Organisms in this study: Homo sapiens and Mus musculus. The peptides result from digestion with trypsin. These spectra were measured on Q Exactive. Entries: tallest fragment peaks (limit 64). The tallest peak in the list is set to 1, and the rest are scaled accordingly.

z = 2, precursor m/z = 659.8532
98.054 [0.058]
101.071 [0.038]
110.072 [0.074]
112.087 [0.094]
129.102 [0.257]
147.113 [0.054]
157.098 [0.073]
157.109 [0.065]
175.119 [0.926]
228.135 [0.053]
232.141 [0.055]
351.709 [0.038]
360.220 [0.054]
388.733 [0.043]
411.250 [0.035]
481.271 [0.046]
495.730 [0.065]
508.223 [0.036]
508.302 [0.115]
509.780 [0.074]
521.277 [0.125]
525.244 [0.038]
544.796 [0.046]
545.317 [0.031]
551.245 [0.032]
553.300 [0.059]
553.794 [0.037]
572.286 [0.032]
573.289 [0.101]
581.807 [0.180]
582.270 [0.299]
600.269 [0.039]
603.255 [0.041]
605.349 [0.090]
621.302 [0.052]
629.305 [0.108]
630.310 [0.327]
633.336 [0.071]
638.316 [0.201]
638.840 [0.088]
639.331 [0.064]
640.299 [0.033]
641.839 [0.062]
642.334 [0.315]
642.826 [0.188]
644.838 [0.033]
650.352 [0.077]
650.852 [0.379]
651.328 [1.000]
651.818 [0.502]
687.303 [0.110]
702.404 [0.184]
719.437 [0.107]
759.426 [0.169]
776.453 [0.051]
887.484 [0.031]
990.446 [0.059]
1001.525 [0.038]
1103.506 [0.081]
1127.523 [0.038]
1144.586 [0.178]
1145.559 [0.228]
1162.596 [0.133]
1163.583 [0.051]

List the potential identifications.
GVGSGGQGPPPPRR - 0.99

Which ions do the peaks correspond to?
101.071: imm. Q
112.087: imm. R-NH3
129.102: a(2)
157.098: b(2)
157.109: y(1)-H2O
175.119: y(1)
388.733: y(7)++
411.250: y(3)-NH3
481.271: y(9)++
508.302: y(4)-NH3
509.780: y(10)++
525.244: b(7)-H2O
545.317: int(PPPPR)
553.300: y(11)++
573.289: y(12)-NH3++
581.807: y(12)++
582.270: b(8)-H2O
600.269: b(8)
605.349: y(5)-NH3
650.852: prec-H2O++
702.404: y(6)-NH3
719.437: y(6)
759.426: y(7)-NH3
776.453: y(7)
887.484: y(8)-NH3
1001.525: y(10)-NH3
1144.586: b(13)
1162.596: y(12)

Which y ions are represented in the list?
y1, y6, y7, y9, y10, y11 and y12.

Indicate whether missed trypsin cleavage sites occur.
1, C-terminal to R13.

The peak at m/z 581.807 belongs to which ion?
At m/z 581.807: y(12)++, corresponding to the last 12 residues (GSGGQGPPPPRR), charge 2+.

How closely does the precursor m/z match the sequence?
Calculation gives m/z 659.8524, hence an error of +1.3 ppm.